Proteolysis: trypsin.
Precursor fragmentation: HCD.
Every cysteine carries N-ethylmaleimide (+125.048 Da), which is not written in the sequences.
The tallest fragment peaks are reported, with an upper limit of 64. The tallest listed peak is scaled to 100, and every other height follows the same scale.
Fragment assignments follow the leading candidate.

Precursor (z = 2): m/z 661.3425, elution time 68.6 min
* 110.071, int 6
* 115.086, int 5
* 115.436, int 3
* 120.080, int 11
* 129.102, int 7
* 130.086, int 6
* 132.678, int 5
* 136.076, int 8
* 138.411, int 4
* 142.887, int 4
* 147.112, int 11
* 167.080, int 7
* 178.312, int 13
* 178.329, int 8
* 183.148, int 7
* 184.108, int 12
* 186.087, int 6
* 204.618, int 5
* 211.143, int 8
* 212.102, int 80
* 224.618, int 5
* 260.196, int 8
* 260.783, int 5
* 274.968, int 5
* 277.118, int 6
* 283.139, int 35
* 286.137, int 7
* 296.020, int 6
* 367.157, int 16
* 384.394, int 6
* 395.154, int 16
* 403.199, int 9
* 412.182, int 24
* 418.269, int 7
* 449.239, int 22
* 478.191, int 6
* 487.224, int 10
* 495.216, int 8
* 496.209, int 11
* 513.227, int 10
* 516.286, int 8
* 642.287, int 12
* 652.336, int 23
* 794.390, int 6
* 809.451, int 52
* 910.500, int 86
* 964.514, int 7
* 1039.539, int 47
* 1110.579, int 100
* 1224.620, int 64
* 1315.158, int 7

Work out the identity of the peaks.
147.11: y1, 260.20: y2, 809.45: y7, 910.50: y8, 1039.54: y9, 1110.58: y10, 1224.62: y11, 212.10: b2, 283.14: b3, 412.18: b4, 513.23: b5, 129.10: y1-H2O, 130.09: y1-NH3, 395.15: b4-NH3, 495.22: b5-H2O, 642.29: b6-H2O, 184.11: a2, 652.34: precursor-H2O++, 186.09: int NA, 403.20: int PFSA, 120.08: immonium F

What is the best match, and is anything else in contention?
PNAETFPFSAIK
Match probability: 0.99

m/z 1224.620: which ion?
The peak at m/z 1224.620 is the ion y11, which here means the last 11 residues (NAETFPFSAIK), charge 1+.

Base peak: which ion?
The ion at m/z 1110.579 is y10, corresponding to the last 10 residues (AETFPFSAIK), charge 1+.